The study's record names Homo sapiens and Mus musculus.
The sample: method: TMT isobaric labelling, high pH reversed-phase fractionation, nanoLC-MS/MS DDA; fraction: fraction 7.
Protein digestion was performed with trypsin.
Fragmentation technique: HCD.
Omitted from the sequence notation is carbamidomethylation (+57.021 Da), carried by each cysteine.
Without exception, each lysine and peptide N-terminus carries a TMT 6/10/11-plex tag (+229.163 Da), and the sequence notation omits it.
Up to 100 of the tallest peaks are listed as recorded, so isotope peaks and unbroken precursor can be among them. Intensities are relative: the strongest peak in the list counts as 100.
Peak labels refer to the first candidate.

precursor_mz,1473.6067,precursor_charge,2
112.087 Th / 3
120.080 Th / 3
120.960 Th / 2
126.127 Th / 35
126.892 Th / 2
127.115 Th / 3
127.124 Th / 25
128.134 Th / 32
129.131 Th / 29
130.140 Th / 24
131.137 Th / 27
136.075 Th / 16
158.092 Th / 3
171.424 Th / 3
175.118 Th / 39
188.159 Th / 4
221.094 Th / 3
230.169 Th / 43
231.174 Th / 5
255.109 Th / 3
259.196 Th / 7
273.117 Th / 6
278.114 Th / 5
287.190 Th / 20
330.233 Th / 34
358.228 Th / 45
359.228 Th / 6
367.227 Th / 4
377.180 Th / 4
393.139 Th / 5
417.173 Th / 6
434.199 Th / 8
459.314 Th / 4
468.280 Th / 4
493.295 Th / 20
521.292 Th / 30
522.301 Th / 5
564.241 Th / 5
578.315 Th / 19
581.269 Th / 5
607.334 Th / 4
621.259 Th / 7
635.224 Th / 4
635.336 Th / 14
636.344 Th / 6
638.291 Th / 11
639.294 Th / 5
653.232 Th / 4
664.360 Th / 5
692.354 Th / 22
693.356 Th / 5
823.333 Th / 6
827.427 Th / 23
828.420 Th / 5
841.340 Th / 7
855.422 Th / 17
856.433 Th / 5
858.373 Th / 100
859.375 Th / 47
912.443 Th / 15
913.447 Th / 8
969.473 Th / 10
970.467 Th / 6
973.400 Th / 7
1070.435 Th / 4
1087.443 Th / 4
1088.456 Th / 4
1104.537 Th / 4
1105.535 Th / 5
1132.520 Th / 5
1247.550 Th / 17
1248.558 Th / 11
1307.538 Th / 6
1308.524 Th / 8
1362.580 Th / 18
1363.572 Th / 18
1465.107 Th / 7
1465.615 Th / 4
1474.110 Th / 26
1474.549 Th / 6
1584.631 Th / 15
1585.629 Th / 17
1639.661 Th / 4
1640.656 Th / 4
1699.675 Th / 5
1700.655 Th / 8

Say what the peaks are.
175.118 y_1 +R | 377.180 y_3 +SD | 434.199 y_4 +G | 581.269 y_5 +F | 638.291 y_6 +G | 858.373 y_8 +GY | 973.400 y_9 +D | 1087.443 y_10 +N | 1307.538 y_12 +GY | 1584.631 y_14 +YN | 1699.675 y_15 +D | 287.190 b_1 +G | 358.228 b_2 +A | 521.292 b_3 +Y | 578.315 b_4 +G | 635.336 b_5 +G | 692.354 b_6 +G | 855.422 b_7 +Y | 912.443 b_8 +G | 969.473 b_9 +G | 1132.520 b_10 +Y | 1247.550 b_11 +D | 1362.580 b_12 +D | 1639.661 b_14 +YN | 158.092 y_1-NH3 | 273.117 y_2-NH3 | 417.173 y_4-NH3 | 564.241 y_5-NH3 | 621.259 y_6-NH3 | 841.340 y_8-NH3 | 1070.435 y_10-NH3 | 259.196 a_1 | 330.233 a_2 | 493.295 a_3 | 664.360 a_6 | 827.427 a_7 | 1104.537 a_10 | 1465.107 prec-NH3(2+) | 221.094 internal YG | 278.114 internal YN | 393.139 internal DYN | 112.087 immonium R-NH3 | 120.080 immonium F | 136.075 immonium Y | 230.169 tag ion | 126.127 reporter | 127.124 reporter | 128.134 reporter | 129.131 reporter | 130.140 reporter | 131.137 reporter | 231.174 tag ion+i | 359.228 b_2+i | 636.344 b_5+i | 639.294 y_6+i | 693.356 b_6+i | 856.433 b_7+i | 859.375 y_8+i | 913.447 b_8+i | 1105.535 a_10+i | 1248.558 b_11+i | 1363.572 b_12+i | 1465.615 prec-NH3(2+)+i | 1585.629 y_14+i | 1640.656 b_14+i

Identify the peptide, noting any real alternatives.
GAYGGGYGGYDDYNGYNDGYGFGSDR (prob. 99%)

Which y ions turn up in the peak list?
y1, y3, y4, y5, y6, y8, y9, y10, y12, y14 and y15.

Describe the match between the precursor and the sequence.
m/z calculated: 1473.6075. Resulting error: -0.5 ppm.

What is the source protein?
Heterogeneous nuclear ribonucleoprotein H (HNRNPH1, P31943, Homo sapiens), residues 234 to 259; it is shared, with other genes numbering 1.

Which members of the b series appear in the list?
b1, b2, b3, b4, b5, b6, b7, b8, b9, b10, b11, b12 and b14.